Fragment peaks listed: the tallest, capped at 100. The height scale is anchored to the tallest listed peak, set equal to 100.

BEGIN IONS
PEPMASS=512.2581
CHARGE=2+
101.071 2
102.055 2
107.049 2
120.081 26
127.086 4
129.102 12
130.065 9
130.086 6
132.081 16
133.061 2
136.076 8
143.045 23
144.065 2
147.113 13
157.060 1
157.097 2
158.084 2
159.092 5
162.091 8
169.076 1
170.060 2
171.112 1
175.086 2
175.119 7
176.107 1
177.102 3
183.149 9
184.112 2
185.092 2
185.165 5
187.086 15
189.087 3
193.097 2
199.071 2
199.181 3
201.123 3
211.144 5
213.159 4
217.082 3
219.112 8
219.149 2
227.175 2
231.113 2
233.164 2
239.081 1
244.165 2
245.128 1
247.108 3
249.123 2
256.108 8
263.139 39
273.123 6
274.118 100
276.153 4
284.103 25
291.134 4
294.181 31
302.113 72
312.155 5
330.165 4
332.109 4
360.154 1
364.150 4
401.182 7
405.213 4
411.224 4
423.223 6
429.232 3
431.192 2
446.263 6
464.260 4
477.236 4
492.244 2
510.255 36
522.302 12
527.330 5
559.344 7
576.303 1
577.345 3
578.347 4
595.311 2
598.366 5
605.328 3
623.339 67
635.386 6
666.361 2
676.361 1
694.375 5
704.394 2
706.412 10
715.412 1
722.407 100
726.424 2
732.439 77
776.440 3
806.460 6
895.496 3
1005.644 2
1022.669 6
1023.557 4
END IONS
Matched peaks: 147.11 y1, 294.18 y2, 423.22 y3, 510.26 y4, 623.34 y5, 722.41 y6, 302.11 b2, 401.18 b3, 129.10 y1-18, 130.09 y1-17, 405.21 y3-18, 492.24 y4-18, 605.33 y5-18, 704.39 y6-18, 284.10 b2-18, 274.12 a2, 185.17 int. VL-28, 189.09 int. SE-28, 199.07 int. SE-18, 201.12 int. LS, 213.16 int. VL, 217.08 int. SE, 312.16 int. LSE-18, 330.17 int. LSE, 364.15 int. SEF, 429.23 int. VLSE, 477.24 int. LSEF, 102.06 E immonium, 120.08 F immonium, 159.09 W immonium
Proposed peptides:
  DWVLSEFK (90%)
Modifications: none | Formula: C49H70N10O14 | Calculated monoisotopic mass: 1022.5073 Da | Error: -5.5 ppm

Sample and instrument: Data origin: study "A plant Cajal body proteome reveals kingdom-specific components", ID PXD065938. Sample source (organism): Nicotiana benthamiana. Sample details: material: leaf nuclear fractions and isolated Cajal bodies; extract: fluorescence-activated sorted nuclei and particles, crosslink reversed; method: label-free, Orbitrap Exploris 480, top20 HCD; pooled peak list. Protein cleavage by trypsin. Charge deconvolution was applied to those fragments whose charge was readable.